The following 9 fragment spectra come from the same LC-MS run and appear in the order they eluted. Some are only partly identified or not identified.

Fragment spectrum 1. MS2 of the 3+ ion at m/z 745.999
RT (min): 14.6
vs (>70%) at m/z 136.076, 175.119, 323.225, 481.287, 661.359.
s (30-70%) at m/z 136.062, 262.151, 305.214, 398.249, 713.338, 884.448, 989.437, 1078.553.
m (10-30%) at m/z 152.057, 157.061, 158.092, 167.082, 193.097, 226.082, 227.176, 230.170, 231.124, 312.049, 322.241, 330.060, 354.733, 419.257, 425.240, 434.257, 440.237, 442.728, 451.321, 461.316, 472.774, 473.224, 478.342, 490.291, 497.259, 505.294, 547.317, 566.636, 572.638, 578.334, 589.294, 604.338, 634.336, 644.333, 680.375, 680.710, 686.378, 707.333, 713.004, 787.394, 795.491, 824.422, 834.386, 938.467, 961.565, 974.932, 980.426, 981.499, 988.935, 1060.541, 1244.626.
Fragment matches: 175.119 = y_1; 419.257 = b_1; 547.317 = b_2; 604.338 = b_3; 661.359 = b_4; 824.422 = b_5; 938.467 = b_7; 158.092 = y_1-17; 644.333 = b_4-17; 713.004 = precursor-98(3+); 136.076 = imm. Y; 305.214 = cleaved tag; 713.338 = precursor-98(3+) 13C
Proposed peptide: (+304.21)-NQGGYGGSSSSSSYGS(+79.97)GRR picked at isotope +1
Conf.: outside chance, 25%
Alternative assignments: (+304.21)-NQGGYGGSSSSSS(+79.97)YGSGRR picked at isotope +1, outside chance, 15%; (+304.21)-NQGGYGGSSSSS(+79.97)SYGSGRR picked at isotope +1, outside chance, 10%; (+304.21)-NQGGYGGSSSS(+79.97)SSYGSGRR picked at isotope +1, outside chance, 10%
The fragments leave the site open.
Measured neutral mass: 2234.975 Da (M+1 peak)

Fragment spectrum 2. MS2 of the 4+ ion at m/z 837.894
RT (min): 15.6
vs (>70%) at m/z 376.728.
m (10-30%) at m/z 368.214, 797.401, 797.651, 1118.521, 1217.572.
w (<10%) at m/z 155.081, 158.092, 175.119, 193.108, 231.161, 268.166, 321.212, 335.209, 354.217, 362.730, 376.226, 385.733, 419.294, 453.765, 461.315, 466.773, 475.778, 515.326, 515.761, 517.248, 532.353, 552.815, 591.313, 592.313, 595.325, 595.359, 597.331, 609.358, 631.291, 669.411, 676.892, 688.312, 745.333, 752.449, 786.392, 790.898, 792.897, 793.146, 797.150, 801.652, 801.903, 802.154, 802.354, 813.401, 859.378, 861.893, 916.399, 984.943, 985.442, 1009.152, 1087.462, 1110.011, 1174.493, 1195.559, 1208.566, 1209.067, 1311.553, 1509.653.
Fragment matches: 175.119 = y_1; 517.248 = y_7; 631.291 = y_9; 688.312 = y_10; 745.333 = y_11; 802.354 = y_12; 859.378 = y_13; 916.399 = y_14; 1087.462 = y_17; 158.092 = y_1-17
Proposed peptide: (+304.21)-AHTPT(+79.97)PGIYMGRPTHSGGGGGGGGGGGGGGGGGGGR picked at isotope +2
Conf.: outside chance, 30%
Alternative assignments: (+304.21)-AHTPTPGIY(+79.97)MGRPTHSGGGGGGGGGGGGGGGGGGGR picked at isotope +2, outside chance, 15%; (+304.21)-AHTPTPGIYMGRPTHS(+79.97)GGGGGGGGGGGGGGGGGGGR picked at isotope +2, outside chance, 15%; (+304.21)-AHT(+79.97)PTPGIYMGRPTHSGGGGGGGGGGGGGGGGGGGR picked at isotope +2, outside chance, 15%
The fragments leave the site open.
Measured neutral mass: 3347.547 Da (M+2 peak)

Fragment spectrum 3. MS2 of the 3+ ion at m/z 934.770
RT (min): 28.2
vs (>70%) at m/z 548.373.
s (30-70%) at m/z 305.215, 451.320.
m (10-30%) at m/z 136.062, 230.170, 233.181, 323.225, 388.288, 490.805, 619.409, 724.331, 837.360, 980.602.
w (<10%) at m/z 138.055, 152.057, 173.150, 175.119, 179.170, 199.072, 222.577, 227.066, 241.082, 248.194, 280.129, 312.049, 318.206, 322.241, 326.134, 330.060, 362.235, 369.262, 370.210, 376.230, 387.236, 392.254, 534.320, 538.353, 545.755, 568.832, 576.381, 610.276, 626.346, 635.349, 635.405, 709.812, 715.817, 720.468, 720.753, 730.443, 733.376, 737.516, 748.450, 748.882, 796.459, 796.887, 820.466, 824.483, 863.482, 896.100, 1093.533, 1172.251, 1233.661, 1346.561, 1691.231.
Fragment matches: 451.320 = y_1; 548.373 = y_2; 619.409 = y_3; 748.450 = y_4; 863.482 = y_5; 1093.533 = y_7; 737.516 = b_1; 369.262 = b_1(2+); 730.443 = y_4-18; 305.215 = cleaved tag
Proposed peptide: (+304.21)-K(+304.21)QESS(+79.97)DDDDDDDEAPK(+304.21) picked at isotope +1
Conf.: uncertain, 55%
Alternative assignments: (+304.21)-K(+304.21)QES(+79.97)SDDDDDDDEAPK(+304.21) picked at isotope +1, outside chance, 35%
The fragments leave the site open.
Protein: Chromodomain-helicase-DNA-binding protein 2 (Chd2, E9PZM4)
Location: 204-219
Measured neutral mass: 2801.288 Da (M+1 peak)

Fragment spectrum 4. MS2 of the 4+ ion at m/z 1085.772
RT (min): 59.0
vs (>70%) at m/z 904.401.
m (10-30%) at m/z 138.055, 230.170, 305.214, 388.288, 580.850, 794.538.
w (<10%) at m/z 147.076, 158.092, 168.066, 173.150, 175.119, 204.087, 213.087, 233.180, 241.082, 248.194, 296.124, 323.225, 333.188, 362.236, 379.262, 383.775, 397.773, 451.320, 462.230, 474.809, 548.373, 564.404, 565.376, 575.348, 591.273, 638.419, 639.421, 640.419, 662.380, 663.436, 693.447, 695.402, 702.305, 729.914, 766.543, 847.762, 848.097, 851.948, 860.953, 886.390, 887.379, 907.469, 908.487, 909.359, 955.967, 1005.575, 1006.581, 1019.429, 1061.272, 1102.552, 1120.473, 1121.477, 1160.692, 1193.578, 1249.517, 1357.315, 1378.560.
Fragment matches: 175.119 = y_1; 333.188 = y_3; 462.230 = y_4; 591.273 = y_5; 904.401 = y_8; 1019.429 = y_9; 1120.473 = y_10; 1249.517 = y_11; 1378.560 = y_12; 362.236 = b_1; 794.538 = b_2; 397.773 = b_2(2+); 474.809 = b_4(2+); 1160.692 = b_6; 580.850 = b_6(2+); 695.402 = b_8(2+); 158.092 = y_1-17; 702.305 = y_6-18; 886.390 = y_8-18; 887.379 = y_8-17; 729.914 = b_9-98(2+); 851.948 = b_11-98(2+); 908.487 = b_12-98(2+); 766.543 = a_2; 213.087 = int. PD; 305.214 = cleaved tag; 1121.477 = y_10 13C
Proposed peptide: (+304.21)-GK(+304.21)PGPDTQS(+79.97)EDIEEEEVK(+304.21)EETDPSEEESAR picked at isotope +1
Conf.: probable, 90%
Alternative assignments: (+304.21)-GK(+304.21)PGPDT(+79.97)QSEDIEEEEVK(+304.21)EETDPSEEESAR picked at isotope +1, outside chance, 10%
The fragments leave the site open.
PTMs: a TMTpro tag on the N-terminus, a TMTpro tag on K2, phosphorylation on S9 and a TMTpro tag on K18
Formula: C159[13C]21H288N39[15N]6O75P
Explained intensity: 64%
Protein: MKIAA0187 protein (Bms1, Q6ZQH0)
Location: 800-829
Measured neutral mass: 4339.059 Da (M+1 peak)

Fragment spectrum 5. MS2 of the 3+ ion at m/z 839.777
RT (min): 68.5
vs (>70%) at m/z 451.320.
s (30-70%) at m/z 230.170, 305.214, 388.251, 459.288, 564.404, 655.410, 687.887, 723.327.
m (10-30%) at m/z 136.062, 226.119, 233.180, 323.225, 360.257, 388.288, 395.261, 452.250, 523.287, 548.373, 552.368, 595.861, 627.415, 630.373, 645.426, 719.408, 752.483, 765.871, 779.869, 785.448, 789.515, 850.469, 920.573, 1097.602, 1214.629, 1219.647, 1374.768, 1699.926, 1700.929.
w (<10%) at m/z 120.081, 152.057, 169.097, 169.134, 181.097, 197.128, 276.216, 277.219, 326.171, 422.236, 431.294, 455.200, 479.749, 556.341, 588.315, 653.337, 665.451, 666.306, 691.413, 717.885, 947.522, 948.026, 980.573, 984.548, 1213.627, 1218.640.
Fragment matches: 451.320 = y_1; 552.368 = y_2; 665.451 = y_3; 752.483 = y_4; 920.573 = y_6; 595.861 = y_8(2+); 452.250 = b_1; 523.287 = b_2; 719.408 = b_4; 630.373 = y_9-98(2+); 1374.768 = y_10-98; 687.887 = y_10-98(2+); 1699.926 = y_13-98; 850.469 = y_13-98(2+); 459.288 = b_2-64; 556.341 = b_3-64; 655.410 = b_4-64; 980.573 = b_7-64; 691.413 = a_4; 326.171 = int. PLD; 305.214 = cleaved tag; 1700.929 = y_13-98 13C
Proposed peptide: (+304.21)-M(+15.99)APVPLDDS(+79.97)NRPASLTK(+304.21) picked at isotope +1
Conf.: secure, 99%
Alternative assignments: none close
PTMs: a TMTpro tag on the N-terminus, oxidation on M1, phosphorylation on S9 and a TMTpro tag on K17
Formula: C93[13C]14H181N24[15N]4O36PS
Explained intensity: 47%
Protein: Bcl-2-associated transcription factor 1 (Bclaf1, Q8K019)
Location: 549-565
Measured neutral mass: 2516.309 Da (M+1 peak)

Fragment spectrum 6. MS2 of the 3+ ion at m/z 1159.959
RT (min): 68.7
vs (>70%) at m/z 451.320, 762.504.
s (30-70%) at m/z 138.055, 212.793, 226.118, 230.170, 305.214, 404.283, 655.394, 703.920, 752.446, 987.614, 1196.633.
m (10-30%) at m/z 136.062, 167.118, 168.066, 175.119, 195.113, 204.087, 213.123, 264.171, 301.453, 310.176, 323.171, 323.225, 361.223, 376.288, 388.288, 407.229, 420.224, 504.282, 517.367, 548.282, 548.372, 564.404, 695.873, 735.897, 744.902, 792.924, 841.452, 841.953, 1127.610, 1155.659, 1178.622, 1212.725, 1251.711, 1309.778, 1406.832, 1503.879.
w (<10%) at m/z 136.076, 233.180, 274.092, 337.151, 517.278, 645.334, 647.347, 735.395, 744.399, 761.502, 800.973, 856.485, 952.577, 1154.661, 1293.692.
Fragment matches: 451.320 = y_1; 564.404 = y_2; 762.504 = y_4; 987.614 = y_6; 1212.725 = y_8; 1309.778 = y_9; 655.394 = y_9(2+); 1406.832 = y_10; 703.920 = y_10(2+); 1503.879 = y_11; 752.446 = y_11(2+); 800.973 = y_12(2+); 404.283 = b_1; 517.367 = b_2; 856.485 = b_5; 1127.610 = b_7; 1196.633 = b_8-98; 1293.692 = b_9-98; 647.347 = b_9-98(2+); 695.873 = b_10-98(2+); 744.399 = b_11-98(2+); 792.924 = b_12-98(2+); 841.452 = b_13-98(2+); 376.288 = a_1; 167.118 = int. PP-28; 195.113 = int. PP; 226.118 = int. PQ; 323.171 = int. PPQ; 420.224 = int. PPPQ; 517.278 = int. PPPPQ; 548.282 = int. PPQPQ; 645.334 = int. PPPQPQ; 305.214 = cleaved tag; 744.902 = b_11-98(2+) 13C; 841.953 = b_13-98(2+) 13C
Proposed peptide: (+304.21)-VISHDRDS(+79.97)PPPPPPPPPPPQPQPTLK(+304.21) picked at isotope +1
Conf.: secure, 99%
Alternative assignments: none close
PTMs: a TMTpro tag on the N-terminus, phosphorylation on S8 and a TMTpro tag on K26
Formula: C144[13C]14H249N36[15N]4O45P
Explained intensity: 68%
Protein: Protein virilizer homolog (Virma, A2AIV2)
Location: 131-156
Measured neutral mass: 3476.855 Da (M+1 peak)

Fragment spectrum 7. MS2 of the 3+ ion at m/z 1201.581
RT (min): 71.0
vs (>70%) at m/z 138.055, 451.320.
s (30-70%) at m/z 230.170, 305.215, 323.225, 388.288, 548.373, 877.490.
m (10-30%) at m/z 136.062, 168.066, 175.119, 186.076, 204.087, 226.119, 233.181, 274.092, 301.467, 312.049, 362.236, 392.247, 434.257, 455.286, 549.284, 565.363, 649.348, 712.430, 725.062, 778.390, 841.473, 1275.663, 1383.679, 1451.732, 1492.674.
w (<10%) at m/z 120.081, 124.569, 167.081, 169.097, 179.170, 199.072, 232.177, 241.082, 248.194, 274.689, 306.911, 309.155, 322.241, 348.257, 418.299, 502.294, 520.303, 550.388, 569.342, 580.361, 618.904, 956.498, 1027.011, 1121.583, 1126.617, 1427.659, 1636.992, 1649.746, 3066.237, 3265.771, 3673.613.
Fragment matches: 451.320 = y_1; 565.363 = y_2; 712.430 = y_3; 841.473 = y_4; 956.498 = y_5; 392.247 = b_1; 520.303 = b_2; 649.348 = b_3; 778.390 = b_4; 1451.732 = y_10-98; 502.294 = b_2-18; 120.081 = imm. F; 305.215 = cleaved tag
Proposed peptide: (+304.21)-SQEEPK(+304.21)DTFEHDPS(+79.97)ESIDEFNK(+304.21) picked at isotope +2
Conf.: outside chance, 35%
Alternative assignments: (+304.21)-SQEEPK(+304.21)DTFEHDPSES(+79.97)IDEFNK(+304.21) picked at isotope +2, outside chance, 35%; (+304.21)-SQEEPK(+304.21)DT(+79.97)FEHDPSESIDEFNK(+304.21) picked at isotope +2, outside chance, 20%
The fragments leave the site open.
Protein: Bcl-2-associated transcription factor 1 (Bclaf1, Q8K019)
Location: 183-204
Measured neutral mass: 3601.721 Da (M+2 peak)

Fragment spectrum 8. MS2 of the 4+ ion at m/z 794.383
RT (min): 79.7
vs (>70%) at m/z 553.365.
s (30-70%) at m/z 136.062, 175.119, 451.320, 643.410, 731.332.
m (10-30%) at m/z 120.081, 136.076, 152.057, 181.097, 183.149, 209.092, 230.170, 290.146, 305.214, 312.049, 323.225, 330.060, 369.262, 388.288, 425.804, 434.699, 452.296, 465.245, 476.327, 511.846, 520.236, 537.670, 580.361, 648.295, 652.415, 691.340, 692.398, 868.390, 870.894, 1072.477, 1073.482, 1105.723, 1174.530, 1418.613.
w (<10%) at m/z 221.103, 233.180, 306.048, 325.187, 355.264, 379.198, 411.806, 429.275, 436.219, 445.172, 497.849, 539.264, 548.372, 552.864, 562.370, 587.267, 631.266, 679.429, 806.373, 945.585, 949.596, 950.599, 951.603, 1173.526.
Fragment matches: 175.119 = y_1; 290.146 = y_2; 520.236 = y_4; 648.295 = y_5; 369.262 = b_1(2+); 425.804 = b_2(2+); 476.327 = b_3(2+); 511.846 = b_4(2+); 631.266 = y_5-17; 731.332 = y_6-64; 868.390 = y_7-64; 1072.477 = y_9-64; 1173.526 = y_10-64; 1418.613 = y_13-64; 1105.723 = b_5-98; 553.365 = b_5-98(2+); 692.398 = b_7-98(2+); 325.187 = int. PLGG; 120.081 = imm. F; 305.214 = cleaved tag; 1073.482 = y_9-64 13C; 1174.530 = y_10-64 13C
Proposed peptide: (+304.21)-K(+304.21)LTAT(+79.97)PT(+79.97)PLGGMTGFHM(+15.99)QTEDR picked at isotope +1
Conf.: favoured, 70%
Alternative assignments: (+304.21)-K(+304.21)LTAT(+79.97)PTPLGGMT(+79.97)GFHM(+15.99)QTEDR picked at isotope +1, outside chance, 10%; (+304.21)-K(+304.21)LTATPT(+79.97)PLGGM(+15.99)T(+79.97)GFHMQTEDR picked at isotope +1, outside chance, 5%
The fragments leave the site open.
Protein: Splicing factor 3B subunit 1 (Sf3b1, Q99NB9)
Location: 430-451
Measured neutral mass: 3173.503 Da (M+1 peak)

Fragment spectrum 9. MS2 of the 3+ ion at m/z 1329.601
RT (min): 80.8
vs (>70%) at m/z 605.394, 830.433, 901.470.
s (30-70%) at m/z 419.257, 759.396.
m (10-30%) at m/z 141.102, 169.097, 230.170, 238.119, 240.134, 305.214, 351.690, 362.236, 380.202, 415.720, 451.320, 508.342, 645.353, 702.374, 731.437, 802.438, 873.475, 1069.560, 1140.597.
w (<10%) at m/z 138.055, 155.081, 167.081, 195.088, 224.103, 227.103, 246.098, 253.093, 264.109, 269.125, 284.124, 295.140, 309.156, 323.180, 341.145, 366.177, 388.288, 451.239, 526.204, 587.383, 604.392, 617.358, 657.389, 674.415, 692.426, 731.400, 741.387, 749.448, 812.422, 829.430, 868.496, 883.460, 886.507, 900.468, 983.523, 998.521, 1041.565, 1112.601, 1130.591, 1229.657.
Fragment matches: 451.320 = y_1; 508.342 = y_2; 605.394 = y_3; 362.236 = b_1; 419.257 = b_2; 645.353 = b_4; 702.374 = b_5; 759.396 = b_6; 830.433 = b_7; 901.470 = b_8; 998.521 = b_9; 1069.560 = b_10; 1140.597 = b_11; 587.383 = y_3-18; 674.415 = y_4-98; 731.437 = y_5-98; 868.496 = y_6-98; 983.523 = y_7-98; 1130.591 = y_8-98; 1229.657 = y_9-98; 741.387 = b_6-18; 812.422 = b_7-18; 883.460 = b_8-18; 617.358 = a_4; 731.400 = a_6; 802.438 = a_7; 873.475 = a_8; 1041.565 = a_10; 1112.601 = a_11; 141.102 = int. AP-28; 155.081 = int. GP; 169.097 = int. AP; 195.088 = int. HG; 227.103 = int. PE; 240.134 = int. AAP; 253.093 = int. DH; 284.124 = int. GPE; 341.145 = int. GPEG; 305.214 = cleaved tag
Proposed peptide: (+304.21)-GGPEGGAAPAAPC(+57.02)AAGSGPADTEM(+15.99)EEVFDHGS(+79.97)PGK(+304.21) picked at isotope +1
Conf.: secure, 98%
Alternative assignments: none close
PTMs: a TMTpro tag on the N-terminus, carbamidomethylation on C13, oxidation on M24, phosphorylation on S32 and a TMTpro tag on K35
Formula: C152[13C]14H256N41[15N]4O62PS2
Explained intensity: 82%
Protein: SWI/SNF-related matrix-associated actin-dependent regulator of chromatin subfamily A member 5 (Smarca5, Q91ZW3)
Location: 34-68
Measured neutral mass: 3985.781 Da (M+1 peak)

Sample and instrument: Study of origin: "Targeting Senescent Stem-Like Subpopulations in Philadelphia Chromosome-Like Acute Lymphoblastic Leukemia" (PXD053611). Sample: Mus musculus. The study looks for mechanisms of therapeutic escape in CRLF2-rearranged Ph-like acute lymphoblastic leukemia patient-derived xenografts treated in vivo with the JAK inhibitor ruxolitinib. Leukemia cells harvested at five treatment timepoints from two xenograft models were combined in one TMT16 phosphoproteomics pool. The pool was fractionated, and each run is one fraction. Cells were lysed, digested, desalted and labelled with TMT16, then pooled. The pool was separated by high-pH HPLC into 40 fractions concatenated to 20. Phosphopeptides were enriched with TiO2 and analysed on a Q Exactive HF. Conditions of this sample: run type: fraction series; material: leukemia cells from xenograft; health: CRLF2-rearranged Ph-like B-cell acute lymphoblastic leukemia; treatment: ruxolitinib in vivo; extract: TiO2 phosphopeptide enrichment; mixed channels: ruxolitinib 0, 3, 7, 28, 56 days in two xenograft models; fraction: 2. Protein digestion was performed with trypsin. Instrument used: Q Exactive HF. Fragmentation used: HCD.